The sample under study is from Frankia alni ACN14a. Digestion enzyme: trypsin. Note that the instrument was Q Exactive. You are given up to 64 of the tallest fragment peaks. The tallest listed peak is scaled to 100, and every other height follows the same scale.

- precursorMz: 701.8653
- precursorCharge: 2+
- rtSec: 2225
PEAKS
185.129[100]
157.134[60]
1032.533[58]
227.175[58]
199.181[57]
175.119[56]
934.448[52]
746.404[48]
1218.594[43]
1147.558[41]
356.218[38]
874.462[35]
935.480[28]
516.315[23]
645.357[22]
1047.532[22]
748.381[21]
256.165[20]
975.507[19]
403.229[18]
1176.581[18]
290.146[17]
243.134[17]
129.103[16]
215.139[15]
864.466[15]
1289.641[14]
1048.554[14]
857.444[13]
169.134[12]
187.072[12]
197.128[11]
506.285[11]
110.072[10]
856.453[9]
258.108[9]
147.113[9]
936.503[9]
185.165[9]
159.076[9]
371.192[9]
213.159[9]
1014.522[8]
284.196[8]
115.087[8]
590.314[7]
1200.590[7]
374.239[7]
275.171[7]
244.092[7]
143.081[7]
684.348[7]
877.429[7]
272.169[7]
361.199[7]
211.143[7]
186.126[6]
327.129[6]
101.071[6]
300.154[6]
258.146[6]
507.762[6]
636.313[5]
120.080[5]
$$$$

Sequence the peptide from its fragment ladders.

The precursor sits at m/z 701.8653 with charge 2+, so the neutral mass is 1401.716 Da.

Series: y; read from: C-terminus; start: water plus a proton (19.018):
y1 175.119: +156.101 = R
y2 290.146: +115.027 = D
y3 403.229: +113.083 = L/I
y4 516.315: +113.086 = L/I
y5 645.357: +129.042 = E
y6 746.404: +101.047 = T
y7 874.462: +128.058 = Q
y8 975.507: +101.045 = T
y9 1032.533: +57.026 = G
y10 1147.558: +115.025 = D
y11 1218.594: +71.036 = A
y12 1289.641: +71.047 = A
Gap from the last y ion to MH+: 113.08 = L/I

b series, read from the N-terminus, beginning at a proton (1.007):
b2 185.129: +184.122 = a gap that could be A + L/I
b3 256.165: +71.036 = A
b4 371.192: +115.027 = D

This spectrum was matched to LAADGTQTELLDR, which has a computed mass of 1401.710 Da. Note that the steps do not separate L from I.

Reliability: 0.99
Fragment annotation: 101.071 = immonium Q; 115.087 = internal AA-CO; 143.081 = internal AA; 157.134 = a(2); 159.076 = internal GT; 175.119 = y(1); 185.129 = b(2); 187.072 = internal AD; 199.181 = internal LL-CO; 215.139 = internal EL-CO; 227.175 = internal LL; 243.134 = internal EL; 244.092 = internal ADG; 256.165 = b(3); 258.108 = internal AAD; 290.146 = y(2); 356.218 = internal ELL; 371.192 = b(4); 403.229 = y(3); 507.762 = y(9)-H2O^2; 516.315 = y(4); 636.313 = y(12)-H2O^2; 645.357 = y(5); 746.404 = y(6); 856.453 = y(7)-H2O; 874.462 = y(7); 975.507 = y(8); 1014.522 = y(9)-H2O; 1032.533 = y(9); 1147.558 = y(10); 1200.590 = y(11)-H2O; 1218.594 = y(11); 1289.641 = y(12)